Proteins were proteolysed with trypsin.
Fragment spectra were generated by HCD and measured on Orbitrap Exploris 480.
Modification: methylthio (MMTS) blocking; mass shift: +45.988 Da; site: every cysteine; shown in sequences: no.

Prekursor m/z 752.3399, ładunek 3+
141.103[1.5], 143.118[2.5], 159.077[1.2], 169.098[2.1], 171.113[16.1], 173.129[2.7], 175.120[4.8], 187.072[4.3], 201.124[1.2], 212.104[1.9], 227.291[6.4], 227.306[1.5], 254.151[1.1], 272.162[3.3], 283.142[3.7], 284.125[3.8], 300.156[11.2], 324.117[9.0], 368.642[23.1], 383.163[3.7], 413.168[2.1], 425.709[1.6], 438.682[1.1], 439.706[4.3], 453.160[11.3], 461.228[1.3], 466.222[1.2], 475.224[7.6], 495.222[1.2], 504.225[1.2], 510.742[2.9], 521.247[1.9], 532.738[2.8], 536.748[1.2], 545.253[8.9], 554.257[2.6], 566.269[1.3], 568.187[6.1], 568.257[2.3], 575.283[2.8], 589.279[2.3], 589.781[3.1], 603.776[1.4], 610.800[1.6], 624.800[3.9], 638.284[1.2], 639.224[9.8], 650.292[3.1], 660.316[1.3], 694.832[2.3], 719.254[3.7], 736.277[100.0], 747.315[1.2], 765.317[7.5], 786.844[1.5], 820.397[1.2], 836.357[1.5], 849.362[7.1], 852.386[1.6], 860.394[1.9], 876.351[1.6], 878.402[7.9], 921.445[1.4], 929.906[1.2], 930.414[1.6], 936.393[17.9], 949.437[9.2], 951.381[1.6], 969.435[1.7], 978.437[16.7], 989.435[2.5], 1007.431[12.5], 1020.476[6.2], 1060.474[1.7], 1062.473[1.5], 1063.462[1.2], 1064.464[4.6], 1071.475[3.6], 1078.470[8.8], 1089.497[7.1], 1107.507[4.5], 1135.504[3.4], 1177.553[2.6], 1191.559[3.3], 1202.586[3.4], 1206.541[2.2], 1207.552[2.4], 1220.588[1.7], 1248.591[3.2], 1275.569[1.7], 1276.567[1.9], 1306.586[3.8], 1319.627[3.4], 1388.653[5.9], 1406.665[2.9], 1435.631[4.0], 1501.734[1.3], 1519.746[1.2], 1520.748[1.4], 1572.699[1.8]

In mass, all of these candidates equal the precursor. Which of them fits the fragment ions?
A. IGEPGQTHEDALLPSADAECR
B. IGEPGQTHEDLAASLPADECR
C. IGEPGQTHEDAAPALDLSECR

Answer: B

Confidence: high
Fragment assignments:
736.277  y6
368.642  y6++
936.393  y8
978.437  y18++
171.113  b2
1007.431  y9
453.160  y3
300.156  b3
639.224  y5
949.437  b9
324.117  y2
1078.470  y10
475.224  b9++
849.362  y7
568.187  y4
1388.653  b14-H2O
175.120  y1
1064.464  b10
187.072  GE internal
1435.631  y13
624.800  b12++
1306.586  y12
284.125  GEP internal
283.142  PGQ internal
719.254  y6-NH3
1071.475  y20++
1319.627  b13
272.162  a3
1191.559  y11
1248.591  b12
650.292  PGQTHE internal
589.781  b11++ 13C
1406.665  b14
532.738  b10++
173.129  SL-CO internal
1177.553  b11
143.118  a2
589.279  b11++
694.832  b14-H2O++
413.168  PADE internal
169.098  PA internal
521.247  PGQTH internal
1220.588  a12
969.435  y18-H2O++
930.414  y17++ 13C
1062.473  y20-H2O++
141.103  PA-CO internal
786.844  y14++
921.445  a9
1520.748  b15 13C
1501.734  b15-H2O
660.316  b13++
820.397  b8
1519.746  b15
159.077  AS internal
495.222  HEDL internal
201.124  SL internal
504.225  y9++
929.906  y17++
466.222  b9-H2O++